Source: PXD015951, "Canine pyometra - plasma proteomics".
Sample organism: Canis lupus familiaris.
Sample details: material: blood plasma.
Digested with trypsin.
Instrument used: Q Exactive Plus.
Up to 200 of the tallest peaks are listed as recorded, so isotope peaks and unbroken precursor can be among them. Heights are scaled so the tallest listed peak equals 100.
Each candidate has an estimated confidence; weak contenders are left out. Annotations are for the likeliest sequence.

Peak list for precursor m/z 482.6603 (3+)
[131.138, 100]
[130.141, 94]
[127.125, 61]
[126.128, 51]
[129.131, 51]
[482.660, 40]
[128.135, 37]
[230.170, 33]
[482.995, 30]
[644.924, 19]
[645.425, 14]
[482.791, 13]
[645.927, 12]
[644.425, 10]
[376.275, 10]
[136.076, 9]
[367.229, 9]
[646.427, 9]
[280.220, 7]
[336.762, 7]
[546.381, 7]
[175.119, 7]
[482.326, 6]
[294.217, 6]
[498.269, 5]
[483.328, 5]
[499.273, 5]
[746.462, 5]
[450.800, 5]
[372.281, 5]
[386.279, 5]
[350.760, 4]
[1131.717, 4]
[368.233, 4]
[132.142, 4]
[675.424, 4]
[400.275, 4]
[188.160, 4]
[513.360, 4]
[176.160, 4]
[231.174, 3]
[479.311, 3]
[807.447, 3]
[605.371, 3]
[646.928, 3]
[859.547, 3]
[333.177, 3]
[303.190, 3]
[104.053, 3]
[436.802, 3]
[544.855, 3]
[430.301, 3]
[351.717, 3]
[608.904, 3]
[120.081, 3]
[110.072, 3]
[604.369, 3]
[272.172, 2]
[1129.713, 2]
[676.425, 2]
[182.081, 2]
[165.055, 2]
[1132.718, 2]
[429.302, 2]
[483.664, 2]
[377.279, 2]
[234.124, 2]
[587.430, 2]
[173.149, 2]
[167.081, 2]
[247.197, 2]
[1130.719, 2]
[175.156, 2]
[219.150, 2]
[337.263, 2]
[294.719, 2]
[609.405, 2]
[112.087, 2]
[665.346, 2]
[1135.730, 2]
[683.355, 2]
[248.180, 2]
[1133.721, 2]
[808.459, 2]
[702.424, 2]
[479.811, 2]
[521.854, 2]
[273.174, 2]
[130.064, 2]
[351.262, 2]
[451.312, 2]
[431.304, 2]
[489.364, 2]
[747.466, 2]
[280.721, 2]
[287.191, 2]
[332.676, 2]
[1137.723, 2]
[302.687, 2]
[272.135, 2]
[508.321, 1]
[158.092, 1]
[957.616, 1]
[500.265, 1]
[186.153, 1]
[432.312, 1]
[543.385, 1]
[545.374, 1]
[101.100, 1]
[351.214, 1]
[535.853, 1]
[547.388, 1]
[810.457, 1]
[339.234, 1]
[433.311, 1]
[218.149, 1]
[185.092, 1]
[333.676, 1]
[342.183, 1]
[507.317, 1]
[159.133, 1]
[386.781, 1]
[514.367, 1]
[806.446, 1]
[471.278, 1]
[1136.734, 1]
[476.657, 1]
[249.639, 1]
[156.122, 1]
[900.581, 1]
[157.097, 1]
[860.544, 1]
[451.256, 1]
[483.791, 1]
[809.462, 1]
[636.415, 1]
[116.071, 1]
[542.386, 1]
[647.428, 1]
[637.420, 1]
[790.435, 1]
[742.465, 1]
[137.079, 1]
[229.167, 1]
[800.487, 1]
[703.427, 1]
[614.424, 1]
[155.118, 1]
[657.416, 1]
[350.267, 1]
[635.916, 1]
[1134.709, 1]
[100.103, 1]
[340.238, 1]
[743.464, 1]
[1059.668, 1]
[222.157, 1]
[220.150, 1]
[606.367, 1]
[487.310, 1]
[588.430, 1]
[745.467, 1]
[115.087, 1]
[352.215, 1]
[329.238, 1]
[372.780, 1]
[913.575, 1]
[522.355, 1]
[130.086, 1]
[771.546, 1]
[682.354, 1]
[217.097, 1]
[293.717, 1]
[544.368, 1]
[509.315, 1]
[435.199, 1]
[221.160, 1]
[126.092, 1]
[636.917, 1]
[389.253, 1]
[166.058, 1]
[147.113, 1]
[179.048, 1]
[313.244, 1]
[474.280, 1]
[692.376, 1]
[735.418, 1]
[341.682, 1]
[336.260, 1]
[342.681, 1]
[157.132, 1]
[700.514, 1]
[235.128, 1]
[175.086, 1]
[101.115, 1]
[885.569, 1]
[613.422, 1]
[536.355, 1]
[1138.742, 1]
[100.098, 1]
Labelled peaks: 376.275 -> y1 +K[+229.1629], 489.364 -> y2 +L, 546.381 -> y3 +G, 675.424 -> y4 +E, 746.462 -> y5 +A, 859.547 -> y6 +L, 587.430 -> b1 +[+229.1629]-K[+229.1629], 294.217 -> b1^2+, 700.514 -> b2 +L, 350.760 -> b2^2+, 771.546 -> b3 +A, 386.279 -> b3^2+, 450.800 -> b4^2+ +E, 957.616 -> b5 +G, 479.311 -> b5^2+, 535.853 -> b6^2+ +L, 657.416 -> y4-H2O, 476.657 -> precursor-H2O^3+, 482.660 -> precursor^3+, 230.170 -> intact tag, 126.128 -> tag reporter, 127.125 -> tag reporter, 128.135 -> tag reporter, 129.131 -> tag reporter, 130.141 -> tag reporter, 131.138 -> tag reporter, 132.142 -> tag reporter M+1, 231.174 -> intact tag M+1, 294.719 -> b1^2+ M+1, 351.262 -> b2^2+ M+1, 377.279 -> y1 M+1, 386.781 -> b3^2+ M+1, 479.811 -> b5^2+ M+1, 482.995 -> precursor^3+ M+1, 483.328 -> precursor^3+ M+2, 483.664 -> precursor^3+ M+3, 536.355 -> b6^2+ M+1, 547.388 -> y3 M+1, 588.430 -> b1 M+1, 676.425 -> y4 M+1, 747.466 -> y5 M+1, 860.544 -> y6 M+1
Possible identities:
#1 [+229.1629]-K[+229.1629]LAEGLK[+229.1629] (near certain)
Calculated mass: 1444.9586 Da | Precursor mass error: +0.3 ppm | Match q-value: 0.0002